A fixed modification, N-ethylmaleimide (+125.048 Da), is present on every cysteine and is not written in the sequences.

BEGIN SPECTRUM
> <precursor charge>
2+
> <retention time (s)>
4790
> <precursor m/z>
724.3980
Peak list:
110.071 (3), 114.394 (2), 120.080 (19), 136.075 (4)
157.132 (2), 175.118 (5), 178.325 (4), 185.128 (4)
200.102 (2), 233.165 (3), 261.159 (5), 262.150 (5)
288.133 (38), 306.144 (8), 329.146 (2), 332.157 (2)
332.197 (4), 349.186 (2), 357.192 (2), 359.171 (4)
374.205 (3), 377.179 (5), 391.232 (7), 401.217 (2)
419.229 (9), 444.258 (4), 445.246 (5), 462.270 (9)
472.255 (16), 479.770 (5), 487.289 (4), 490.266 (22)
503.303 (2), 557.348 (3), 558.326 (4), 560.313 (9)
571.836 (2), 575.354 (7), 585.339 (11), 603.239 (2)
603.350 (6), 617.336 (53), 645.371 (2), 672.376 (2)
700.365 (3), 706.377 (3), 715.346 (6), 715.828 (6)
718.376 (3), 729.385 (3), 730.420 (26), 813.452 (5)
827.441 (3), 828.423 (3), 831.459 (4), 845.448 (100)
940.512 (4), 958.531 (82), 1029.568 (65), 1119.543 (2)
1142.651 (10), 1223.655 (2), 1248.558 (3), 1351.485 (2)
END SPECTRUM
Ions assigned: {"y1 +R": 175.118, "y5": 560.313, "y6 +G": 617.336, "y7 +L": 730.420, "y8 +D": 845.448, "y9 +L": 958.531, "y9++": 479.770, "y10 +A": 1029.568, "y11 +L": 1142.651, "y11++": 571.836, "b3 +GTF": 306.144, "b4 +L": 419.229, "b5 +A": 490.266, "b6 +L": 603.350, "b7 +D": 718.376, "b8 +L": 831.459, "y8-H2O": 827.441, "y8-NH3": 828.423, "y9-H2O": 940.512, "b3-H2O": 288.133, "b4-H2O": 401.217, "b5-H2O": 472.255, "b6-H2O": 585.339, "b7-H2O": 700.365, "b8-H2O": 813.452, "a4": 391.232, "a5": 462.270, "a6": 575.354, "internal-LA-CO": 157.132, "internal-LA": 185.128, "internal-FL-CO": 233.165, "internal-FL": 261.159, "internal-FLA": 332.197, "imm(F)": 120.080}
Candidates, best first: {"GTFLALDLGGTNLR": 0.99}
Theoretical neutral mass: 1446.7831 Da | Mass error: -1.1 ppm | Matched intensity: 86% | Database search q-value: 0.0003 | Stretches of unproven order: G1-F3, G10-L13

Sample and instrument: The study covers Yarrowia lipolytica and Rhodotorula toruloides. Proteins were proteolysed with trypsin. Fragmentation technique: HCD.